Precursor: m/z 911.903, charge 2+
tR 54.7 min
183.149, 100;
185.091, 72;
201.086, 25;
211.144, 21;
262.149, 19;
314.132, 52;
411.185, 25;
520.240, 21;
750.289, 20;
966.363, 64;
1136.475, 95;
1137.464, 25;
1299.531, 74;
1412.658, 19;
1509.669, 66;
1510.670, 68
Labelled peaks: {"y2": 262.149, "y4": 520.240, "y6": 750.289, "y8": 966.363, "y10": 1136.475, "y11": 1299.531, "y13": 1509.669, "b2": 185.091, "b3": 314.132, "b4": 411.185, "int PI-CO": 183.149, "int AE": 201.086, "int PI": 211.144, "y13 iso1": 1510.670}
Possible peptides: {"(ac)-AAEPIYGLSEDDEESR": 0.99}
Share of listed intensity explained: 94% | Bonds covered: 9 of 15 | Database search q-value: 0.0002 | Precursor neutral mass: 1821.791 Da

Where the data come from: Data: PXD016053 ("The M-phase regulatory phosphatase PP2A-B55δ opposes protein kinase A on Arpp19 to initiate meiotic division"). The analysed material came from Xenopus laevis. For digestion, trypsin was used. Acquisition instrument: Q Exactive Plus.